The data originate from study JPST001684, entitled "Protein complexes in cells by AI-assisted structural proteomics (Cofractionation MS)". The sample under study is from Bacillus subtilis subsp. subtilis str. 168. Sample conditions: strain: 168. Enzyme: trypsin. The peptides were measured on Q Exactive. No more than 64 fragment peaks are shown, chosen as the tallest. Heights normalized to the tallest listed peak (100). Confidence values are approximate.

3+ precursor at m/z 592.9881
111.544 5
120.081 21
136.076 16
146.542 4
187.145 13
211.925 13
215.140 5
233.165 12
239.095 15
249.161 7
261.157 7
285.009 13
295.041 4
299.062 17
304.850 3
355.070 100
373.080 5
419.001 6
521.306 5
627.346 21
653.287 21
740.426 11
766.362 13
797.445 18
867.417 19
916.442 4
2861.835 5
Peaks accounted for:
  653.287 y_5
  766.362 y_6 +I
  867.417 y_7 +T
  627.346 b_5
  740.426 b_6 +L
  797.445 b_7 +G
  120.081 immonium F
Call: RVEELLGLTIDDFTR (90%)
Chemical formula: C78H129N21O26 | Theoretical neutral mass: 1775.9418 Da | Bonds covered: 6 of 14 | From protein: Nuclease SbcCD subunit C (sbcC, O06714) | Protein positions: 131-145 | Observed mass: 1775.942 Da